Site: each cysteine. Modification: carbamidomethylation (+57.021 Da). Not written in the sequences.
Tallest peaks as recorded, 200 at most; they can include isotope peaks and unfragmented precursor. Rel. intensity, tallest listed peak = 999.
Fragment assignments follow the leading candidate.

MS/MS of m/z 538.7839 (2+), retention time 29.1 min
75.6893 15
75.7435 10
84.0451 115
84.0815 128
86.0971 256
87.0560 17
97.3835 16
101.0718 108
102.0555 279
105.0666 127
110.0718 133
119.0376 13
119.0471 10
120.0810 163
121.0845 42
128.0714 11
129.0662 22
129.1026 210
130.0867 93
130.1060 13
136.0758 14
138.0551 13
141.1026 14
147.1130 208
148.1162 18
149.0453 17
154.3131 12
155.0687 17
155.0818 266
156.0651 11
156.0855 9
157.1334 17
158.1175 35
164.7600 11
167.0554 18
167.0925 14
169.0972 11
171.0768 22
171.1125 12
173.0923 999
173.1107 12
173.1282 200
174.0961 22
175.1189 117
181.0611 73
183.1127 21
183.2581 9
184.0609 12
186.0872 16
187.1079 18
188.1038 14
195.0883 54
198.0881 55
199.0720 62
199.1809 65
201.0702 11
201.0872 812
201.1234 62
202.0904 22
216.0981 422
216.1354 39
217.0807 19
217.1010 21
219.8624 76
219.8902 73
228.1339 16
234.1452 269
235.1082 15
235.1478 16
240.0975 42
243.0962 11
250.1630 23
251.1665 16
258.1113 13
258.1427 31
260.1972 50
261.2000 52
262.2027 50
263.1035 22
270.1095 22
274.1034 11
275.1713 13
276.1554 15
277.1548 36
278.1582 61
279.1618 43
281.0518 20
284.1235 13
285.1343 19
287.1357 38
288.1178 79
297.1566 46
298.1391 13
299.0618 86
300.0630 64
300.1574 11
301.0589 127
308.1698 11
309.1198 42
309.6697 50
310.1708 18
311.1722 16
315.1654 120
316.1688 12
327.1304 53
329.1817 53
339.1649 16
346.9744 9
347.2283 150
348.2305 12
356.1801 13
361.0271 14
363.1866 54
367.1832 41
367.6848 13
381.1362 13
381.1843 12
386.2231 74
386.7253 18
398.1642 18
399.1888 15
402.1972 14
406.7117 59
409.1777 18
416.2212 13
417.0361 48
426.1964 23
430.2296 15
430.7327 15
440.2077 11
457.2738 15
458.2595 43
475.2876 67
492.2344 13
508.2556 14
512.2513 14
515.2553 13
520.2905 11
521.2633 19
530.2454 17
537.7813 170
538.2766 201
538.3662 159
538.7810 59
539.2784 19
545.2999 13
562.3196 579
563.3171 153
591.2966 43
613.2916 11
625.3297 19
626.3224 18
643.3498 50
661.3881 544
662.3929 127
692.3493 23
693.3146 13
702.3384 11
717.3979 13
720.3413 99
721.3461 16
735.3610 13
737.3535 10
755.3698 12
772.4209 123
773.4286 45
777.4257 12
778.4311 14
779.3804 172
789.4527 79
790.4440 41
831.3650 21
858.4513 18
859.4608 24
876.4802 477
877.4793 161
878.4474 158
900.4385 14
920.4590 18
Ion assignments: [(147.11, "y1"), (234.15, "y2"), (347.23, "y3"), (475.29, "y4"), (562.32, "y5"), (661.39, "y6"), (789.45, "y7"), (876.48, "y8"), (201.09, "b2"), (288.12, "b3"), (129.10, "y1-18"), (130.09, "y1-17"), (216.14, "y2-18"), (457.27, "y4-18"), (458.26, "y4-17"), (772.42, "y7-17"), (386.22, "y7-18(2+)"), (859.46, "y8-17"), (430.23, "y8-17(2+)"), (270.11, "b3-18"), (398.16, "b4-18"), (173.09, "a2"), (538.78, "precursor(2+)"), (169.10, "VS-18 internal"), (173.13, "LS-28 internal"), (183.11, "LS-18 internal"), (187.11, "VS internal"), (188.10, "SQ-28 internal"), (198.09, "SQ-18 internal"), (199.07, "ES-18 internal"), (201.12, "LS internal"), (216.10, "SQ internal"), (217.08, "ES internal"), (228.13, "QV internal"), (297.16, "SQV-18 internal"), (311.17, "SQL-18 internal"), (315.17, "SQV internal"), (329.18, "SQL internal"), (402.20, "SQVS internal"), (84.05, "immonium E-18"), (84.08, "immonium K-17"), (86.10, "immonium L/I"), (101.07, "immonium Q"), (102.06, "immonium E"), (130.11, "y1-18 iso1"), (148.12, "y1 iso1"), (174.10, "a2 iso1"), (202.09, "b2 iso1"), (217.10, "SQ internal iso1"), (235.15, "y2 iso1"), (316.17, "SQV internal iso1"), (348.23, "y3 iso1"), (386.73, "y7-18(2+) iso1"), (430.73, "y8-17(2+) iso1"), (539.28, "precursor(2+) iso1"), (662.39, "y6 iso1"), (773.43, "y7-17 iso1"), (877.48, "y8 iso1")]
Best hit: AESQVSQLSK
Match probability: 99%
Molecular formula: C44H77N13O18 | Theoretical neutral mass: 1075.5510 Da | Explained intensity: 62% | Cleavages seen: 8 of 9 | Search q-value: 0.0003 | Termini: one end was not made by the enzyme | Order taken from the database: A1-E2

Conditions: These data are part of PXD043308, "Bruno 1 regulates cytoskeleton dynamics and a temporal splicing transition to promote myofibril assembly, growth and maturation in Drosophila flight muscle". This sample is of Drosophila melanogaster origin. Experimental condition: material: flight muscle. Proteins were digested with trypsin. Mass spectrometer Q Exactive HF, fragmentation HCD.